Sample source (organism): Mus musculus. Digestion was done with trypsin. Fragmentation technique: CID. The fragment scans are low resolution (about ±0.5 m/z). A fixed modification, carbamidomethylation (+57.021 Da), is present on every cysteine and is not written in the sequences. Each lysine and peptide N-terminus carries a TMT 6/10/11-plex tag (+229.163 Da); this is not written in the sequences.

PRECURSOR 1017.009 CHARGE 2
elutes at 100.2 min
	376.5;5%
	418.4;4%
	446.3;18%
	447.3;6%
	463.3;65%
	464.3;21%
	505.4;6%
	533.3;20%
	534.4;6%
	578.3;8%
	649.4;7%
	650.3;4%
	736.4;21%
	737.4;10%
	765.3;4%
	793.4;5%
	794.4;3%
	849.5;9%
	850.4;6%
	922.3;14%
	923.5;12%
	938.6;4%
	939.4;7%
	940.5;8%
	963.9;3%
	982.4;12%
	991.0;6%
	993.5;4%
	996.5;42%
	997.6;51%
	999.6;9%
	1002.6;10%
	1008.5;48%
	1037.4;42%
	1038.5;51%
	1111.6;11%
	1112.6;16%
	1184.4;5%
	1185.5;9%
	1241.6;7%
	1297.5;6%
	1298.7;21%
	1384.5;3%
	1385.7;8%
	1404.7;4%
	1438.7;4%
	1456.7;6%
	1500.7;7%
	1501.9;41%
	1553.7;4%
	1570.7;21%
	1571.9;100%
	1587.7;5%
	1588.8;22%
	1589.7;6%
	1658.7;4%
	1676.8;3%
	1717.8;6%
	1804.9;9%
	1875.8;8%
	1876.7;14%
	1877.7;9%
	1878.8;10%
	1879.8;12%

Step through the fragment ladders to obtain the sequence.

Converting the precursor at m/z 1017.009 (2+) to neutral mass gives 2032.003 Da.

Take water plus a proton (19.018) as the start and read the y series from the C-terminus:
y1 376.5: +357.5 = K(+229.16)
y2 463.3: +86.8 = S
y3 578.3: +115.0 = D
y4 649.4: +71.1 = A
y5 736.4: +87.0 = S
y6 849.5: +113.1 = L/I
y7 996.5: +147.0 = F
y8 1111.6: +115.1 = D
y? 1500.7: +389.1 = an unassigned stretch
y? 1587.7: +87.0 = S
Step from the last y ion to MH+: 445.3 = a gap consistent with D + T, or E + S, after taking off the terminal +229.16

The b ladder begins at 1.007 (a proton) and is read from the N-terminus:
b2 446.3: +445.3 = a gap consistent with D + T, or E + S, after taking off the terminal +229.16
b3 533.3: +87.0 = S
b5 793.4: +260.1 = a gap consistent with E + M, or F + L/I, or L/I + M(+15.99), or P + Y
b6 922.3: +128.9 = E
b7 1037.4: +115.1 = D
b8 1184.4: +147.0 = F
b9 1297.5: +113.1 = L/I
b10 1384.5: +87.0 = S
b? 1570.7: +186.2 = a gap consistent with W, or A + D, or E + G, or S + V
End of the b ladder to MH+ - H2O: 444.3 = a gap consistent with K(+229.16) + S

So far the sequence reads (445.3 Da)S(260.1 Da)EDFLSADSK, with masses in place of the unread parts. Leu and Ile weigh the same, so both are written L.

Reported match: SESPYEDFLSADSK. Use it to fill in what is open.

The gap of 445.3 is [TMT6plex]-SE, calculated 445.238.
The gap of 260.1 is PY, calculated 260.116.
Calculated mass 2032.004 Da; observed 2032.003 Da.

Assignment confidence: 99%
Peak labels: y1 376.5 | a2 418.4 | b2 446.3 | b2 13C 447.3 | y2 463.3 | y2 13C 464.3 | a3 505.4 | b3 533.3 | b3 13C 534.4 | y3 578.3 | y4 649.4 | y4 13C 650.3 | y5 736.4 | y5 13C 737.4 | a5 765.3 | b5 793.4 | y6 849.5 | y6 13C 850.4 | b6 922.3 | y7 996.5 | parent-H2O^2+ 1008.5 | b7 1037.4 | y8 1111.6 | b8 1184.4 | b9 1297.5 | b10 1384.5 | y10-H2O 1385.7 | b11-NH3 1438.7 | y11 1500.7 | b12-NH3 1553.7 | b12 1570.7 | y12 1587.7